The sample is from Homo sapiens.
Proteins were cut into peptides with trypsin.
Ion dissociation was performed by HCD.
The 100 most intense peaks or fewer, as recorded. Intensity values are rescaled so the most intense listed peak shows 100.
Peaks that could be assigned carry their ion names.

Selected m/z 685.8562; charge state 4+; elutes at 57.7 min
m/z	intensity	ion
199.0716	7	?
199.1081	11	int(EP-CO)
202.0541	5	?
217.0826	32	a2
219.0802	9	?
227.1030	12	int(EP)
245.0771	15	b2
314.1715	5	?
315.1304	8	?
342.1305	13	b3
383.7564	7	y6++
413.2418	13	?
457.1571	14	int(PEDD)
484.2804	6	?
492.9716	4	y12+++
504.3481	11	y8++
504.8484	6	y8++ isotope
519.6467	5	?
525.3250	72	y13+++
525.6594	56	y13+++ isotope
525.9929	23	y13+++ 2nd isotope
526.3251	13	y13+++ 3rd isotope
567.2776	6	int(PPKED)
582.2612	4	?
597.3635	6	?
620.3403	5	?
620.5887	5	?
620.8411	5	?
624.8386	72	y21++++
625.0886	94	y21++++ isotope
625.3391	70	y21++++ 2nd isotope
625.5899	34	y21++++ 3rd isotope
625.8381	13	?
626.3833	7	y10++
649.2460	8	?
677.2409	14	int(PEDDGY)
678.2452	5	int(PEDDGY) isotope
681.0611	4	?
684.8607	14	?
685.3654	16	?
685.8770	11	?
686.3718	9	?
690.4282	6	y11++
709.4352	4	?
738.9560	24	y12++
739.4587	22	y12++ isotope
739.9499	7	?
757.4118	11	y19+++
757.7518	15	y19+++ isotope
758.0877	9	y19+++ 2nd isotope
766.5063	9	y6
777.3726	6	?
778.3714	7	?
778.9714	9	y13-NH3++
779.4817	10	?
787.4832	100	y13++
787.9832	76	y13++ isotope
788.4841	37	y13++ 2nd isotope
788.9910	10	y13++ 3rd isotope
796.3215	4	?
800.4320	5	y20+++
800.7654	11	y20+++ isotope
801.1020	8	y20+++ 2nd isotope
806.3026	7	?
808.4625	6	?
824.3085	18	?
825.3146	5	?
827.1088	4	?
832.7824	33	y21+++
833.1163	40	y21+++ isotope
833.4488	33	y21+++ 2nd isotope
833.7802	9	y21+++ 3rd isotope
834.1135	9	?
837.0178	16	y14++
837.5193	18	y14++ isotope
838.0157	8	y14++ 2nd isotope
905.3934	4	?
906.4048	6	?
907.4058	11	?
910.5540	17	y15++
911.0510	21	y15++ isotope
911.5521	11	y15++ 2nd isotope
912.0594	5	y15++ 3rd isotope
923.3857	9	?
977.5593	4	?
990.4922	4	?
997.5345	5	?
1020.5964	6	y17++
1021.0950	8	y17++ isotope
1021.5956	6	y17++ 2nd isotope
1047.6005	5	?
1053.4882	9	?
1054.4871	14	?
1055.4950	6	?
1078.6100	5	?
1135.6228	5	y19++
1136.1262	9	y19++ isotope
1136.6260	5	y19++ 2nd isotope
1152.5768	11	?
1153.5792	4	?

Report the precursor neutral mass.
From (m/z − 1.00728) × 4 we get 2739.396 Da.

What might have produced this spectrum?
DEPEDDGYFVPPKEDIKPLKRPR
How sure: very high